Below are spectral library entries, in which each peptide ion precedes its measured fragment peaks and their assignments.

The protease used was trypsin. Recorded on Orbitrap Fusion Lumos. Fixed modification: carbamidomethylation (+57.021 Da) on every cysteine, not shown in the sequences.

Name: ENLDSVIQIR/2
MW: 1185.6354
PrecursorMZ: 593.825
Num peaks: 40
102.108 54
157.095 46
175.111 195
181.115 62
199.051 102
200.131 68
208.970 42
215.997 60
226.098 370
227.058 60 b2-NH3
228.115 53
229.152 64
242.168 48
244.125 380
271.171 55 y2-NH3
284.125 46
288.196 147 y2
294.168 168
298.118 50
302.111 41
311.123 140
339.192 156
369.231 38
381.228 46
391.093 110
399.223 65 y3-NH3
408.236 67
416.215 320
454.254 78
455.227 39
512.402 47
523.201 74
524.170 44
529.355 772 y4
541.191 95
628.419 325 y5
715.449 937 y6
812.484 109 y7-H2O
830.460 999 y7
943.601 238
Confidence in the match: 99%